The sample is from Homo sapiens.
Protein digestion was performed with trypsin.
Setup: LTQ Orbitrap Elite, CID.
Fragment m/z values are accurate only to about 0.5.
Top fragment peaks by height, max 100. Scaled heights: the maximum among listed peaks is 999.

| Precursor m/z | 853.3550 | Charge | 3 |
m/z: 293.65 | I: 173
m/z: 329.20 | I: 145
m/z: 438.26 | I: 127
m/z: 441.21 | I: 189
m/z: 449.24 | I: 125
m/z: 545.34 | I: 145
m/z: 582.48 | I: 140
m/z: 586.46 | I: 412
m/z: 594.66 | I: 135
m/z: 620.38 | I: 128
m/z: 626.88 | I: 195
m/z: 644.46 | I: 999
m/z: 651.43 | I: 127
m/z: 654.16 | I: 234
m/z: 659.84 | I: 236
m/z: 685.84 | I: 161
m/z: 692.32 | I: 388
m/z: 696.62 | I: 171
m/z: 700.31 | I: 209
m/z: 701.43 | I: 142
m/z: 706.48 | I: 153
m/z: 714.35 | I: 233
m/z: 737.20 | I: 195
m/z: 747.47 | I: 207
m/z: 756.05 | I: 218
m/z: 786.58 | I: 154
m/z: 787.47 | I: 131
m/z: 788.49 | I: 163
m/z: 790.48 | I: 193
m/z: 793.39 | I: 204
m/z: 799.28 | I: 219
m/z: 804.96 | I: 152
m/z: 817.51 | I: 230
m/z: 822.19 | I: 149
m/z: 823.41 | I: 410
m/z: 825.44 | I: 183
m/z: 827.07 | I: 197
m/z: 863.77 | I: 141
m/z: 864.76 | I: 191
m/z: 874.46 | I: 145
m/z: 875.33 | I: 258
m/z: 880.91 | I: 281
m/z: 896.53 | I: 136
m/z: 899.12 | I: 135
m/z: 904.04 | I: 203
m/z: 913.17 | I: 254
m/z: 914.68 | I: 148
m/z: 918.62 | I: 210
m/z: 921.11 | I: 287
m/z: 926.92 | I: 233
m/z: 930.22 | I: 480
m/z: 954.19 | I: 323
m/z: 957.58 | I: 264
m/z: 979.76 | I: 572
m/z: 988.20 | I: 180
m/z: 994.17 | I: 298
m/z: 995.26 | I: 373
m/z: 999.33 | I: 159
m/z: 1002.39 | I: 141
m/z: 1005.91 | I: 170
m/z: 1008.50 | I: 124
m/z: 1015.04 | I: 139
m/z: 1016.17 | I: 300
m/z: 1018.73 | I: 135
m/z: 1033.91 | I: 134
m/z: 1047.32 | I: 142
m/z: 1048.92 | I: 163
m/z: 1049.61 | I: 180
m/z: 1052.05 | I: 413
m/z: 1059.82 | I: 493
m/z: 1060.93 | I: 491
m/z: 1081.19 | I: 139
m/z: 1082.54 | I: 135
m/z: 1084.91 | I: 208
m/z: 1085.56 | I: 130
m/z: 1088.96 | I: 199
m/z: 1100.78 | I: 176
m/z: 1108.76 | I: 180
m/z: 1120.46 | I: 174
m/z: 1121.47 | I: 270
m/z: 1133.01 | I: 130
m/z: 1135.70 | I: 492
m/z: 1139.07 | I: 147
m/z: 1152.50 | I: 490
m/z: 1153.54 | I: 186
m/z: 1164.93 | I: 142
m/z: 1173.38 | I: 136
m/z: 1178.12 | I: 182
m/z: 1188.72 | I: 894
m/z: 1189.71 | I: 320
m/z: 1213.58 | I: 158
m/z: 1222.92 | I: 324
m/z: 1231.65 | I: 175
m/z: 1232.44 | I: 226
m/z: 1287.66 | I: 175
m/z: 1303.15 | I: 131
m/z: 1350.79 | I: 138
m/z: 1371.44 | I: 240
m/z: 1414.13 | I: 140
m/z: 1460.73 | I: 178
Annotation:
449.24,y4
586.46,y5
874.46,y7
1002.39,y8
1188.72,y10
1287.66,y11
644.46,y11++
930.22,y16++
979.76,y17++
1059.82,y18++
700.31,b7
957.58,b9
1085.56,b11
1135.70,b20++
714.35,y6 or b14++
1189.71,y10 13C
Best hit: PGTGQC(cam)VC(cam)PAGWVGEQC(cam)QHC(cam)GGR [0.99]
PTMs: carbamidomethylation on C6, carbamidomethylation on C8, carbamidomethylation on C17 and carbamidomethylation on C20 | Elemental formula: C102H156N36O34S4 | Error: -1.4 ppm | Bond coverage: 12 of 22 | From protein: Attractin (ATRN, O75882) | Location: 113-135 | Taxon: Homo sapiens | Measured neutral mass: 2557.043 Da | Cleavage: one end was not made by the enzyme | Residues whose order the peaks leave open: P1-Q5, C8-P9, A10-G11, G14-E15, C17-Q18, G21-R23